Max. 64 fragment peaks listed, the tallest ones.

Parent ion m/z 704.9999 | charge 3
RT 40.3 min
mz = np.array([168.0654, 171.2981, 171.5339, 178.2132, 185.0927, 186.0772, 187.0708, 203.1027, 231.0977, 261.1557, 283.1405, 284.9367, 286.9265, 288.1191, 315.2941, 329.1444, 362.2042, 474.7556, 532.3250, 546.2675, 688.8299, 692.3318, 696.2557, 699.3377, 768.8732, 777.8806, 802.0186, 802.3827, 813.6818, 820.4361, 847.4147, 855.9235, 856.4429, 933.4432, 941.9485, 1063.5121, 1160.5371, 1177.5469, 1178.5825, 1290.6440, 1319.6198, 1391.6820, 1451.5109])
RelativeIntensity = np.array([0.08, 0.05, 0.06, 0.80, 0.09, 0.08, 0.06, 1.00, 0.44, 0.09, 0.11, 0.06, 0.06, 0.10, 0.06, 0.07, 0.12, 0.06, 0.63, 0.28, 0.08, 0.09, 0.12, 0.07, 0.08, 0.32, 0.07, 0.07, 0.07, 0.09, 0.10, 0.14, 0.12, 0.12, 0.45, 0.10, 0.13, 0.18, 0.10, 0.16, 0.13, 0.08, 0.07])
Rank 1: TEGDGVYTLNNEKQW(+15.99)TNK
Certainty: 75%
Next best: nothing close
Observed mass: 2111.978 Da
Peak assignments:
261.1557,y2+
362.2042,y3+
692.3318,y5+
820.4361,y6+
1063.5121,y8+
1177.5469,y9+
1290.6440,y10+
1391.6820,y11+
777.8806,y12++
855.9235,y14++
941.9485,y16++
231.0977,b2+
288.1191,b3+
546.2675,y4-H2O+
1160.5371,y9-NH3+
768.8732,y12-H2O++
847.4147,y14-NH3++
933.4432,y16-NH3++
203.1027,a2+
187.0708,int(EG)
329.1444,int(GDGV)

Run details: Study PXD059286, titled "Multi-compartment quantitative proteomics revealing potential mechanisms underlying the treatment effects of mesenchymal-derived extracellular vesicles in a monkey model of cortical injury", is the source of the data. Taxonomy: Macaca mulatta. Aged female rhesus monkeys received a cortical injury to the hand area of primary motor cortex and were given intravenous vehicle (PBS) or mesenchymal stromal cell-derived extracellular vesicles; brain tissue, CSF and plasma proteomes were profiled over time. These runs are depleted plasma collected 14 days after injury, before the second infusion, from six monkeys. High Select depletion of abundant plasma proteins, detergent-cocktail extraction, precipitation and on-pellet trypsin digestion (SEPOD); nano-LC on 65 cm CSH C18 column, 180 min gradient, Orbitrap Fusion Lumos DDA, 240k MS1, HCD MS2 in Orbitrap. Conditions of this sample: material: depleted plasma; health: cortical injury of primary motor cortex; time: 14 days after injury (before second infusion). Proteins were cut into peptides with trypsin. Fragmentation by HCD; spectra measured on Orbitrap Fusion Lumos.